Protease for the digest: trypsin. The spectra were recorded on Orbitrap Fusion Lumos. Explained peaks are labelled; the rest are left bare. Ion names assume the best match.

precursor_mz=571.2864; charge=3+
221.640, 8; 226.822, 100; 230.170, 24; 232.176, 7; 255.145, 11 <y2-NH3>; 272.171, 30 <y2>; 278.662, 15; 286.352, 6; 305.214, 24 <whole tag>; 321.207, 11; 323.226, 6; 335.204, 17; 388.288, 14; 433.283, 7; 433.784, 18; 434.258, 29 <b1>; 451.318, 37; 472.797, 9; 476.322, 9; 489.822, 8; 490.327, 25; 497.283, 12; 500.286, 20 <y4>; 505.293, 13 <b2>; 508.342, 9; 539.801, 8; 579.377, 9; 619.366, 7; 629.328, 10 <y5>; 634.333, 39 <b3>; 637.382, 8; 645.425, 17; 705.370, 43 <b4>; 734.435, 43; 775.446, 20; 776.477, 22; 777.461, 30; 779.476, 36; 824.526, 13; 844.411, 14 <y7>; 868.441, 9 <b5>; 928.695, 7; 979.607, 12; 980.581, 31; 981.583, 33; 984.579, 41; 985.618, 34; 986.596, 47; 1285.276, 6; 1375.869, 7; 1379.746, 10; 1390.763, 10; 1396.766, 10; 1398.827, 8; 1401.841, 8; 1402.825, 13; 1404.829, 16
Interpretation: (+304.21)-EAEAYTNEVQ(+0.98)PR (almost certain, 98%)
Molecular formula: C67[13C]7H115N17[15N]2O27; Precursor error: -0.7 ppm; Bond coverage: 8 of 11; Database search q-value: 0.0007